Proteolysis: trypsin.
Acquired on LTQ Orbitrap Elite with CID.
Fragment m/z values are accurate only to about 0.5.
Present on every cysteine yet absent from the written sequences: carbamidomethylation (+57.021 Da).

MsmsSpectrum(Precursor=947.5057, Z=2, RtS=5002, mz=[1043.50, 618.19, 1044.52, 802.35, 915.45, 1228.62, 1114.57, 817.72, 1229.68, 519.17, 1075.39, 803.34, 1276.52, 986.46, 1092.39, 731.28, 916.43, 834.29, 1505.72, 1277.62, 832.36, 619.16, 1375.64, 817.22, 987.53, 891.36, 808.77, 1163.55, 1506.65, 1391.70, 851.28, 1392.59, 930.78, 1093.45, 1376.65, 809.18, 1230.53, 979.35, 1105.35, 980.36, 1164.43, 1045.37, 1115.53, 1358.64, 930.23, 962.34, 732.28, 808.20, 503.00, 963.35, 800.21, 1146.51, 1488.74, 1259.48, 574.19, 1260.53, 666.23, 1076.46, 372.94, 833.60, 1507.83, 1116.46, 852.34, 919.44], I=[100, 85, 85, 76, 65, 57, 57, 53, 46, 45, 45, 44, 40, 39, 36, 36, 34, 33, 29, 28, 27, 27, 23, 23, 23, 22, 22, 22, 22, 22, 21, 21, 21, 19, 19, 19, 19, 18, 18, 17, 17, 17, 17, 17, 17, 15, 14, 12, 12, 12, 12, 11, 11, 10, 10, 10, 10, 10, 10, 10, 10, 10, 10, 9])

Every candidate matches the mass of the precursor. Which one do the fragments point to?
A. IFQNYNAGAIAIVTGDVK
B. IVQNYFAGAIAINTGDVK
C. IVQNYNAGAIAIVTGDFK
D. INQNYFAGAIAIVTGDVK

A - IFQNYNAGAIAIVTGDVK. Matched b and y ions per candidate: 21 for A, 7 for B, 10 for C and 16 for D.

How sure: 0.99
Peak labels: 519.17: y5; 618.19: y6; 619.16: y6 isotope; 666.23: b5; 731.28: y7; 732.28: y7 isotope; 802.35: y8; 803.34: y8 isotope; 817.72: y16++; 834.29: b7-NH3; 851.28: b7; 852.34: b7 isotope; 891.36: b8-NH3 or y17++; 915.45: y9; 916.43: y9 isotope; 962.34: b9-NH3; 963.35: b9-NH3 isotope; 979.35: b9; 986.46: y10; 987.53: y10 isotope; 1043.50: y11; 1075.39: b10-NH3; 1076.46: b10-NH3 isotope; 1092.39: b10; 1093.45: b10 isotope; 1114.57: y12; 1115.53: y12 isotope; 1146.51: b11-NH3; 1163.55: b11; 1164.43: b11 isotope; 1228.62: y13; 1229.68: y13 isotope; 1259.48: b12-NH3; 1260.53: b12-NH3 isotope; 1276.52: b12; 1277.62: b12 isotope; 1358.64: b13-NH3; 1375.64: b13; 1376.65: b13 isotope; 1391.70: y14; 1392.59: y14 isotope; 1505.72: y15; 1506.65: y15 isotope